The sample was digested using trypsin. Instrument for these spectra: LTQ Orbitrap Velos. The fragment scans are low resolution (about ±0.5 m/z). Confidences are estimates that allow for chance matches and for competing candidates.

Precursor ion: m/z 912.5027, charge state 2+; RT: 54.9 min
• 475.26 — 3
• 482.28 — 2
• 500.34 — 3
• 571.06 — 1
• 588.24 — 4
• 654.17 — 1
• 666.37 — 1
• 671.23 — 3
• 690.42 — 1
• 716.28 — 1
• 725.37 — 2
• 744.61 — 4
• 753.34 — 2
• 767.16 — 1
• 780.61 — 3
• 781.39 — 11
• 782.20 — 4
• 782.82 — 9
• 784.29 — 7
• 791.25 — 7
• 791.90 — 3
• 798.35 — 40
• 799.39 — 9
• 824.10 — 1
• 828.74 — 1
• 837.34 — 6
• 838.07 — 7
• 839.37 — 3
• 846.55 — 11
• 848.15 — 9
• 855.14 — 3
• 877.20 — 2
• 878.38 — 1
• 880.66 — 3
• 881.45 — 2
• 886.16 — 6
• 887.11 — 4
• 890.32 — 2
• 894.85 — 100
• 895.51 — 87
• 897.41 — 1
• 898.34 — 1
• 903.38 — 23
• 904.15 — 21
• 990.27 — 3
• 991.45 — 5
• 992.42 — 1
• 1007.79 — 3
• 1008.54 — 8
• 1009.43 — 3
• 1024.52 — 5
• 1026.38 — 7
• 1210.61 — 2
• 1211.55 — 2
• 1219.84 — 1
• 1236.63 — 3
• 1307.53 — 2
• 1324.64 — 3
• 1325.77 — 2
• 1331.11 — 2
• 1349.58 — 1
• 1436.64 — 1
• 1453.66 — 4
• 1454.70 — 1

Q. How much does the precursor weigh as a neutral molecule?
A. 1822.991 Da, calculated as (m/z − 1.00728) × 2.

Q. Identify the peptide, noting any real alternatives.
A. ELKENGELLPILRGEN
Reliability: 99%

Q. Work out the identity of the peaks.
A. 475.26 (y4) | 500.34 (b4) | 588.24 (y5) | 671.23 (b6) | 781.39 (y7-NH3) | 782.82 (y14-H2O(2+) or y14-NH3(2+)) | 798.35 (y7) | 799.39 (y7 13C) | 846.55 (b15(2+)) | 848.15 (y15(2+)) | 895.51 (b8-H2O) | 903.38 (parent-H2O(2+)) | 1008.54 (b9-H2O) | 1024.52 (y9) | 1026.38 (b9) | 1210.61 (y11) | 1211.55 (y11 13C) | 1236.63 (b11) | 1307.53 (y12-NH3) | 1324.64 (y12) | 1325.77 (y12 13C) | 1453.66 (y13) | 1454.70 (y13 13C)

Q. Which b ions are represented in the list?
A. b4, b6, b9, b11 and b15.

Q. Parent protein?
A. Glutaredoxin-3 (GLRX3, O76003), residues 320 to 335.

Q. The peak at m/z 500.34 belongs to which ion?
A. The peak at m/z 500.34 is assigned to b4, which represents the first 4 residues (ELKE), charge 1+.